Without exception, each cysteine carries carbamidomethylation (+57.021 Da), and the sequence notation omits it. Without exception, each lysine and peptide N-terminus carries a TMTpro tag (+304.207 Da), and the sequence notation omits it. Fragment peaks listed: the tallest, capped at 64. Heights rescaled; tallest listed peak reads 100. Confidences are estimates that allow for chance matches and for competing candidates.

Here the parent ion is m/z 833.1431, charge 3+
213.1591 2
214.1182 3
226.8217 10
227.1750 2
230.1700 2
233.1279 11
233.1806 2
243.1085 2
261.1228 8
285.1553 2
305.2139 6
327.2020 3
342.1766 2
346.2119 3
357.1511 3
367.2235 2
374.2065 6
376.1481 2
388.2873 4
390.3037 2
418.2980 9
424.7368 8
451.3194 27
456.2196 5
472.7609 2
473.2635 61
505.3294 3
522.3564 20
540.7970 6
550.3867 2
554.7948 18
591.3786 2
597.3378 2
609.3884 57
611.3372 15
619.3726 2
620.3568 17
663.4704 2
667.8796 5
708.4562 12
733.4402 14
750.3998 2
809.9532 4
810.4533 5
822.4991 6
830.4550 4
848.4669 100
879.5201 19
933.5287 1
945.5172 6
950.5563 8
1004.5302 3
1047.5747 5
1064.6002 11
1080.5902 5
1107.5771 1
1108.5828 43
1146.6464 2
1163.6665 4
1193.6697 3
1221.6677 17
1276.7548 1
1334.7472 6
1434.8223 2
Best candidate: ISDIDPYIIVNAGNVSAK
How sure: 99%
Close rivals: none
Molecular formula: C100[13C]14H187N23[15N]4O34 | Mass error: -0.4 ppm | Intensity explained: 73% | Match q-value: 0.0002 | Protein: CUB domain-containing protein (Bd1137, Q6MNU6) | Position in protein: 45-62 | Organism: Bdellovibrio bacteriovorus | Measured neutral mass: 2496.407 Da
Fragment annotation:
| m/z | ion |
|---|---|
| 848.47 | b5 |
| 609.39 | y3 |
| 1108.58 | b7 |
| 451.32 | y1 |
| 522.36 | y2 |
| 879.52 | y6 |
| 1221.67 | b8 |
| 620.36 | b3 |
| 733.44 | b4 |
| 708.46 | y4 |
| 233.13 | PY-CO internal |
| 1064.60 | y8 |
| 418.30 | b1 |
| 950.56 | y7 |
| 261.12 | PY internal |
| 822.50 | y5 |
| 945.52 | b6 |
| 1334.75 | b9 |
| 374.21 | PYI internal |
| 305.21 | cleaved tag |
| 1047.57 | y8-NH3 |
| 1080.59 | a7 |
| 830.46 | b5-H2O |
| 1163.67 | y9 |
| 214.12 | VN internal |
| 505.33 | b2 |
| 327.20 | IVN internal |
| 357.15 | NAGN internal |
| 1193.67 | a8 |
| 342.18 | VNAG internal |
| 243.11 | NAG internal |
| 390.30 | a1 |
| 591.38 | y3-H2O |
| 1146.65 | y9-NH3 |
| 227.18 | II internal |
| 213.16 | IV internal |
| 376.15 | DPY internal |
| 285.16 | VNA internal |
| 1276.75 | y10 |
| 933.53 | y7-NH3 |

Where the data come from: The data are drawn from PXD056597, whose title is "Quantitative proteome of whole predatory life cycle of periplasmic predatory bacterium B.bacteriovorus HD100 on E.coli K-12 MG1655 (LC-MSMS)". The sample was taken from Bdellovibrio bacteriovorus HD100. Conditions of this sample: strain: HD100 and K-12 MG1655; material: cell pellet; genotype: wild type; medium: Ca/HEPES buffer. The protein sample was treated with trypsin for digestion. Data acquired on Orbitrap Fusion Lumos.